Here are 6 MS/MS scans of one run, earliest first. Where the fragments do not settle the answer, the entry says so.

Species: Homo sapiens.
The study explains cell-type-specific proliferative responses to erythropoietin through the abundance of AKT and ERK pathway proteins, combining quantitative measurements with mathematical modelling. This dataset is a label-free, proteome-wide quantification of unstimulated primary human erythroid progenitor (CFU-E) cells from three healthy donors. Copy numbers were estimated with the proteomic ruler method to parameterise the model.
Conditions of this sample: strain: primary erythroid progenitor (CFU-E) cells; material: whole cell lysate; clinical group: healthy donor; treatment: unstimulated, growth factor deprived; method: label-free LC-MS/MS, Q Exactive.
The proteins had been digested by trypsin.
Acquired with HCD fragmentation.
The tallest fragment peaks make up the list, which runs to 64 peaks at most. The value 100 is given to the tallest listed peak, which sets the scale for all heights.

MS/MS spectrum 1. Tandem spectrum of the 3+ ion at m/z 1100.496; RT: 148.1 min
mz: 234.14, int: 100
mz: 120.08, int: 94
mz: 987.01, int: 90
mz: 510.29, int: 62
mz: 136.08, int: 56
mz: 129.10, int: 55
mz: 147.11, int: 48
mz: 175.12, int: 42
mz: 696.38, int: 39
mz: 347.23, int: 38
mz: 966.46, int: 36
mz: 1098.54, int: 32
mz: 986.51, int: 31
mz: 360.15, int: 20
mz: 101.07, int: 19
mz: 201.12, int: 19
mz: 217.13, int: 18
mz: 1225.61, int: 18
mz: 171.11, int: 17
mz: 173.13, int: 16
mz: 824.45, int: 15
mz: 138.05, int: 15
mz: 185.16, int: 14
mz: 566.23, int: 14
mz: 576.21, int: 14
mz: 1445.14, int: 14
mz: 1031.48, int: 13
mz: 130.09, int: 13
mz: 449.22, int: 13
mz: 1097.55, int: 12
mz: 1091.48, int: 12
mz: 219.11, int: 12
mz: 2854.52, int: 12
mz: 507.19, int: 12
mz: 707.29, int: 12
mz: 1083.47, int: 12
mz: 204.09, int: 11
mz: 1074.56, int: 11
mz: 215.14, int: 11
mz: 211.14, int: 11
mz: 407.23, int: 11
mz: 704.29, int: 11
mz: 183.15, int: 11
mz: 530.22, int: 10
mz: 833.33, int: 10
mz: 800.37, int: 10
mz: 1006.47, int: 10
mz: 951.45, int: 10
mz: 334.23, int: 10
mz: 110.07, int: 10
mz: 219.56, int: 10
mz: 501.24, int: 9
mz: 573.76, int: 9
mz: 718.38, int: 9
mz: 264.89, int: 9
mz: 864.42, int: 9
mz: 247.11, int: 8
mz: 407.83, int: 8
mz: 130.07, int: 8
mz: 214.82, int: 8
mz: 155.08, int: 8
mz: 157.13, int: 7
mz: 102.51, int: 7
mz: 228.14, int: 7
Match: AMFESQSEDELTPFDM[Oxidation]SIQC[Carbamidomethyl]IQSVYISK, probability 0.90
Fragment matches: 101.07: imm. Q | 120.08: imm. F | 129.10: y1-H2O | 130.09: y1-NH3 | 136.08: imm. Y | 147.11: y1 | 173.13: internal-SI-CO | 201.12: internal-SI | 215.14: internal-LT | 234.14: y2 | 347.23: y3 | 360.15: internal-PFD | 507.19: internal-PFDM[Oxidation] | 510.29: y4 | 566.23: b5 | 696.38: y6 | 824.45: y7 | 966.46: y16++ | 1097.55: y9 | 1225.61: y10

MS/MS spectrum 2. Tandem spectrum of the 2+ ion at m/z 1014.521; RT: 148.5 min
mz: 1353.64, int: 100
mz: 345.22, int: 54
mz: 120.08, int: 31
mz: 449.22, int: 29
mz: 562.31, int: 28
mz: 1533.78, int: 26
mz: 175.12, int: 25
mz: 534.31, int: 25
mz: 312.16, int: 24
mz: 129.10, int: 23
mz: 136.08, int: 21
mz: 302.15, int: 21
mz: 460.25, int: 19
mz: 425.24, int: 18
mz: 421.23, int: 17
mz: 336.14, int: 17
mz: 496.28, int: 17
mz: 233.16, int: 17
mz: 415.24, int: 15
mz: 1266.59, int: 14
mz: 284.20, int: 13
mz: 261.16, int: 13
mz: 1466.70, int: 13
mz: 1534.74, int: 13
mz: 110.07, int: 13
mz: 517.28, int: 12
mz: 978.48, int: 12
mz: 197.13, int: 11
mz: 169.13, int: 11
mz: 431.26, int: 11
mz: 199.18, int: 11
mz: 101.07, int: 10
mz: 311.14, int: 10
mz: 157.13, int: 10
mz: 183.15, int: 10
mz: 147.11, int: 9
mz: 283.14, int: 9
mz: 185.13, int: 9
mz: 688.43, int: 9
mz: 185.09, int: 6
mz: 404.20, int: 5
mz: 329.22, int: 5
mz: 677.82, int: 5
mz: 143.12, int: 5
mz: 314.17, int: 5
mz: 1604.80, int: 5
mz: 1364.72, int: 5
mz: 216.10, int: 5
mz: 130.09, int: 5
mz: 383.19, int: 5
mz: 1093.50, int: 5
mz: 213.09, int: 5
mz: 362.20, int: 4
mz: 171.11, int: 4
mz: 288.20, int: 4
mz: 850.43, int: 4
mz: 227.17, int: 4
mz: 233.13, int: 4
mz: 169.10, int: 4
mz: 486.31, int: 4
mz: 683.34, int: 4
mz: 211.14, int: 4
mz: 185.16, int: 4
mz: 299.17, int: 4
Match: IFMGLIPYDQSGFVN[Deamidated]GIR, probability 0.99
Fragment matches: 101.07: imm. Q | 120.08: imm. F | 136.08: imm. Y | 143.12: internal-GL-CO | 171.11: internal-GL | 175.12: y1 | 183.15: internal-IP-CO | 199.18: internal-LI-CO | 211.14: internal-IP | 216.10: internal-QS | 227.17: internal-LI | 233.16: a2 | 261.16: b2 | 284.20: internal-GLI | 288.20: y2 | 302.15: internal-MGL | 336.14: internal-FMG | 345.22: y3 | 415.24: internal-MGLI | 421.23: a4 | 449.22: b4 | 460.25: y4 | 534.31: a5 | 562.31: b5 | 1353.64: y12

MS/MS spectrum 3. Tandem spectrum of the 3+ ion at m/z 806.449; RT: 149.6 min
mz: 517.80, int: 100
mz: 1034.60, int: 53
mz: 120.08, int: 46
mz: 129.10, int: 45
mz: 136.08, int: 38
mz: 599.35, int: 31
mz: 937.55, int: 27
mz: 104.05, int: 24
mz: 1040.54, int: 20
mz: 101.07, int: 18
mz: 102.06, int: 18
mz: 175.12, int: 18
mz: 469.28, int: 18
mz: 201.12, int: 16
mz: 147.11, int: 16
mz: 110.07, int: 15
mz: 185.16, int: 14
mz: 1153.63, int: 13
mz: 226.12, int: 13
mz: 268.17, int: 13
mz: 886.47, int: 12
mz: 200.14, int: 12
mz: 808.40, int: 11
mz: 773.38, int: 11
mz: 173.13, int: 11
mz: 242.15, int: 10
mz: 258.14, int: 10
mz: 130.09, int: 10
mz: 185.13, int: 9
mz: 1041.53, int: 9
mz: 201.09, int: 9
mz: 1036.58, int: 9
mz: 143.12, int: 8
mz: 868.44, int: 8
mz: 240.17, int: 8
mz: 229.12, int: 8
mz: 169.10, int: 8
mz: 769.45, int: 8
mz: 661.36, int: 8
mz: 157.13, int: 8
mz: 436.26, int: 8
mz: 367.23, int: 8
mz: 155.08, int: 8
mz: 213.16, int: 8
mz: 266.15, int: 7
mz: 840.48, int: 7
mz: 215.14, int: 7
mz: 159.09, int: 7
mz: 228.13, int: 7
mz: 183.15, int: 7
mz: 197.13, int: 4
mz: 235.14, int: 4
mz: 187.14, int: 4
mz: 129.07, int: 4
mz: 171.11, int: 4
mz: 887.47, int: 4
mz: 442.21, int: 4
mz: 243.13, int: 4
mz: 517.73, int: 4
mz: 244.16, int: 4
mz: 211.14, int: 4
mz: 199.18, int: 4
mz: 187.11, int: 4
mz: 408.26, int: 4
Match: LVGGADLM[Oxidation]LPGLVMPPAGLPQVQK, probability 0.90
Fragment matches: 101.07: imm. Q | 104.05: imm. M | 129.07: internal-GA | 129.10: y1-H2O | 130.09: y1-NH3 | 143.12: internal-GL-CO | 147.11: y1 | 155.08: internal-PG | 169.10: internal-PA | 171.11: internal-GL | 183.15: internal-LP-CO | 185.16: a2 | 200.14: internal-QV-CO | 201.12: internal-DL-CO | 211.14: internal-LP | 213.16: b2 | 226.12: internal-PQ | 228.13: internal-QV | 229.12: internal-DL | 242.15: internal-AGL | 258.14: y2-NH3 | 266.15: internal-PPA | 268.17: internal-LPG | 367.23: internal-PGLV | 436.26: internal-PPAGL | 469.28: y9++ | 517.80: y10++ | 599.35: y5 | 769.45: y7 | 773.38: b8 | 840.48: y8 | 886.47: b9 | 937.55: y9 | 1034.60: y10 | 1040.54: b11 | 1153.63: b12

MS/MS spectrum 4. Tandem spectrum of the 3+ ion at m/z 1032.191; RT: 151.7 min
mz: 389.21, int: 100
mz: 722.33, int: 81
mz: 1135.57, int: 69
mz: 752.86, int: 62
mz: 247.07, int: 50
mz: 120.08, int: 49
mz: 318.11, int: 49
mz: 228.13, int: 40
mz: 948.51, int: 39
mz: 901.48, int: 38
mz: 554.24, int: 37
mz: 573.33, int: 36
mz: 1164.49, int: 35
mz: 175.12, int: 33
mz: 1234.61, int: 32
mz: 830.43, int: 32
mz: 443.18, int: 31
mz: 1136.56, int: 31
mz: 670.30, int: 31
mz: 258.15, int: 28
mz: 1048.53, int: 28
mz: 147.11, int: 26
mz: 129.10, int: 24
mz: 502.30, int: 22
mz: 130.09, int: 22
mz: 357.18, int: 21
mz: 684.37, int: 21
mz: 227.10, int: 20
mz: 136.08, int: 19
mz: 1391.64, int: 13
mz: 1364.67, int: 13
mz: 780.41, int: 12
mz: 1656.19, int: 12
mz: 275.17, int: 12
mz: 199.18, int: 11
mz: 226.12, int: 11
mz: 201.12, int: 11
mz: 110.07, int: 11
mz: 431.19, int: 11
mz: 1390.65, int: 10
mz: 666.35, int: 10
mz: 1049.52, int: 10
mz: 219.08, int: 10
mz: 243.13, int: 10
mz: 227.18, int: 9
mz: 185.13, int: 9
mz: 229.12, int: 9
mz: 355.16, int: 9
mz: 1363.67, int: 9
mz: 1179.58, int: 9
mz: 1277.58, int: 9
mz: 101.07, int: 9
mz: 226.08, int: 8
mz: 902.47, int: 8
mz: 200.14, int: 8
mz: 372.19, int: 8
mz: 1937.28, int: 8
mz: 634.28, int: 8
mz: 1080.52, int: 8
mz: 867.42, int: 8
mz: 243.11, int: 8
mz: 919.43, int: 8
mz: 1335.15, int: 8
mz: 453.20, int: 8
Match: LIPPEETPAPETDIN[Deamidated]LEVSFAEQALNQK, probability 0.70; LIPPEETPAPETDINLEVSFAEQALNQK isolated at M+1, probability 0.25
Fragment matches (first sequence): 101.07: imm. Q | 120.08: imm. F | 129.10: y1-H2O | 130.09: y1-NH3 | 147.11: y1 | 185.13: internal-AL | 199.18: a2 | 200.14: internal-LN-CO | 201.12: internal-DI-CO | 227.10: internal-PE | 227.18: b2 | 228.13: internal-LN | 229.12: internal-DI | 243.11: internal-NQ | 243.13: internal-LE | 258.15: y2-NH3 | 275.17: y2 | 372.19: y3-NH3 | 389.21: y3 | 443.18: internal-PETD | 453.20: internal-PPEE | 502.30: y4 | 554.24: internal-PPEET | 573.33: y5 | 684.37: y6-NH3 | 780.41: b7 | 830.43: y7 | 901.48: y8 | 948.51: b9 | 1048.53: y9 | 1135.57: y10 | 1363.67: y12 | 1364.67: y12 isotope | 1390.65: b13 | 1391.64: b13 isotope

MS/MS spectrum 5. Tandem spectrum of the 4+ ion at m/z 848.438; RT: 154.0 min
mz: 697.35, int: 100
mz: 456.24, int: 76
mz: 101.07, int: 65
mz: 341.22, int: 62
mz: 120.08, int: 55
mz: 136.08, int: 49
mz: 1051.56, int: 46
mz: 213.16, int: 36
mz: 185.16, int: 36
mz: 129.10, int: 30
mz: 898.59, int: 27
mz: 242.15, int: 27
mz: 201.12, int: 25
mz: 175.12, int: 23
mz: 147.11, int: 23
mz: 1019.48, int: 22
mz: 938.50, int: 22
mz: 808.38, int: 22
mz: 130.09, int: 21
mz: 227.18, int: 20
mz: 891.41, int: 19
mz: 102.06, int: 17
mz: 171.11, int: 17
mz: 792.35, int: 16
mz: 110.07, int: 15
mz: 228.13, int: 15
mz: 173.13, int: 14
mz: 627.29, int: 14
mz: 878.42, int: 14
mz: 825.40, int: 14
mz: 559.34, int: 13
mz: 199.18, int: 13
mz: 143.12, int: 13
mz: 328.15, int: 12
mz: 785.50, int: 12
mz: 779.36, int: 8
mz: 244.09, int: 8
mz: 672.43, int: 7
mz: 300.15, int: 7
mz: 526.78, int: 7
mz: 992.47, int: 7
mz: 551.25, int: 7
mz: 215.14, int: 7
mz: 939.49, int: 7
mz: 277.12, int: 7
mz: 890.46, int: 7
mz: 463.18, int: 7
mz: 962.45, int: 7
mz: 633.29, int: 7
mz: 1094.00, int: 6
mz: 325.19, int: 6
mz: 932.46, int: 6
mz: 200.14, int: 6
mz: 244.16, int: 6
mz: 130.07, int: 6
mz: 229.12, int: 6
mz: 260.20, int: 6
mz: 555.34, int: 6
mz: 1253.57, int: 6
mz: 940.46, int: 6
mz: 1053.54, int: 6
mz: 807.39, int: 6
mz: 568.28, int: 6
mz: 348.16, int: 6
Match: VLQPPPEQENVQYAGLDFEAILLQPGSPPDK isolated at M+1, probability 0.80; VLQPPPEQ[Deamidated]ENVQYAGLDFEAILLQPGSPPDK, probability 0.05
Fragment matches (first sequence): 101.07: imm. Q | 102.06: imm. E | 120.08: imm. F | 129.10: y1-H2O | 130.09: y1-NH3 | 136.08: imm. Y | 143.12: internal-GL-CO | 147.11: y1 | 171.11: internal-GL | 185.16: a2 | 199.18: internal-IL-CO | 200.14: internal-VQ-CO | 201.12: internal-LD-CO | 213.16: b2 | 227.18: internal-IL | 228.13: internal-VQ | 229.12: internal-LD | 242.15: internal-LQ | 244.09: internal-EN | 277.12: internal-FE | 341.22: b3 | 348.16: internal-FEA | 456.24: y4 | 463.18: internal-DFEA | 551.25: internal-PGSPPD | 697.35: y7 | 807.39: y8-H2O | 808.38: y8-NH3 | 825.40: y8 | 890.46: y17-NH3++ | 938.50: y9

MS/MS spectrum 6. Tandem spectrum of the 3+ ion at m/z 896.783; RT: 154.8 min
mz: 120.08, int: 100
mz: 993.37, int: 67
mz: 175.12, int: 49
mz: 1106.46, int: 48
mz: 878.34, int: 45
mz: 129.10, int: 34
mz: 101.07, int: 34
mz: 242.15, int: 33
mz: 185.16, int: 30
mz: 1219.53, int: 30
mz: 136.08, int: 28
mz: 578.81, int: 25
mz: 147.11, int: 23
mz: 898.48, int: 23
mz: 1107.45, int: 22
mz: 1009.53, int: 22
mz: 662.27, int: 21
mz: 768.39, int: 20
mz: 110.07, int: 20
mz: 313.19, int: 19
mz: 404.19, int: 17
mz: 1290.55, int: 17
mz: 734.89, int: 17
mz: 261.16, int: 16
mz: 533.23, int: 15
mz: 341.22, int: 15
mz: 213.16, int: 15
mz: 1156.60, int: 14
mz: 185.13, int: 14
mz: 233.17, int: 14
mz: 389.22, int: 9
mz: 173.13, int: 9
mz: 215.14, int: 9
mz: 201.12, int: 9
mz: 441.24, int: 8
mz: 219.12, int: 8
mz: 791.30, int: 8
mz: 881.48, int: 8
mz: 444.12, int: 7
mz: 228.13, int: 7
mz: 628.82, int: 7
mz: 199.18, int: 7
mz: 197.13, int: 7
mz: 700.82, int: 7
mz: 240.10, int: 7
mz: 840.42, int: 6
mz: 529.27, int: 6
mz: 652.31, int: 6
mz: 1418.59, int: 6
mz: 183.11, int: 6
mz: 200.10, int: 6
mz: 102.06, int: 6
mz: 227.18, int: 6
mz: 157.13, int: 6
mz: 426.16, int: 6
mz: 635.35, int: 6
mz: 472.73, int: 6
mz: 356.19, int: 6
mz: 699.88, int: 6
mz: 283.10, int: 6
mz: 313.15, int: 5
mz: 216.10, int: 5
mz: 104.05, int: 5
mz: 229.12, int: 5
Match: LVQGGGAANLQFIQALLDSEEENDR isolated at M+1, probability 0.90
Fragment matches: 101.07: imm. Q | 102.06: imm. E | 120.08: imm. F | 157.13: internal-AL-CO | 175.12: y1 | 185.13: internal-AL | 185.16: a2 | 199.18: internal-LL-CO | 200.10: internal-QA | 201.12: internal-LD-CO | 213.16: b2 | 227.18: internal-LL | 228.13: internal-VQ | 229.12: internal-LD | 233.17: internal-FI-CO | 242.15: internal-LQ | 261.16: internal-FI | 313.19: internal-IQA | 341.22: b3 | 356.19: internal-NLQ | 389.22: internal-LQF | 404.19: y3 | 533.23: y4 | 662.27: y5 | 700.82: y12-H2O++ | 768.39: b9 | 791.30: y6 | 878.34: y7 | 881.48: b10 | 993.37: y8 | 1009.53: b11 | 1106.46: y9 | 1156.60: b12 | 1219.53: y10